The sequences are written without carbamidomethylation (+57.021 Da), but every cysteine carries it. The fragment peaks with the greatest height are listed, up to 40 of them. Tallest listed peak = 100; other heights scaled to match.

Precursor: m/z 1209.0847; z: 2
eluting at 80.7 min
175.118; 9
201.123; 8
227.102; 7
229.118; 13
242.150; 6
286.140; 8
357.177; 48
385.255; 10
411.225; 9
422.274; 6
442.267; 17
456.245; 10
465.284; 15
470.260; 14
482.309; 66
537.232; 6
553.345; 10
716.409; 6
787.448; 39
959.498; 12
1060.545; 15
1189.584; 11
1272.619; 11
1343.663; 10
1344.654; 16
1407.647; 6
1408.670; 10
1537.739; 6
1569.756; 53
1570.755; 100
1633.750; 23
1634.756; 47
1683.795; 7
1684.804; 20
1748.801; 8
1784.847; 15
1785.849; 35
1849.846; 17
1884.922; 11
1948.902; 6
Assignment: AGIDIVTNPEAM[Oxidation]ETGDAYAPPIR (prob. 99%)
Formula: C104H165N27O37S
Theoretical neutral mass: 2416.1580 Da
Mass error: -1.3 ppm
From protein: Rhoptry neck protein RON8 (RON8, S8F1T4)
Protein's organism: Toxoplasma gondii
Neutral mass: 2416.155 Da
Residues the ladder does not order: A1-I3, V6-N8, P9-E10, A11-M12, G15-D16, P21-I22
Peaks accounted for:
y1 175.118
b3 242.150
internal GID 286.140
b4 357.177
y3 385.255
a5 442.267
y4-NH3 465.284
b5 470.260
y4 482.309
y5 553.345
y6 716.409
y7 787.448
y9 959.498
y10 1060.545
y11 1189.584
y12-CH4SO 1272.619
y13-CH4SO 1343.663
y13 1407.647
y15-CH4SO 1569.756
y15 1633.750
y16-CH4SO 1683.795
y17-CH4SO 1784.847

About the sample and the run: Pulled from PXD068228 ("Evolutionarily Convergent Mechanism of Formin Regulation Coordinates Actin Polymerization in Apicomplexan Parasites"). The sample analysed here came from Toxoplasma gondii ME49. The sample: strain: ME49; extract: in-gel tryptic digest. enzyme=trypsin. The instrument was Orbitrap Eclipse.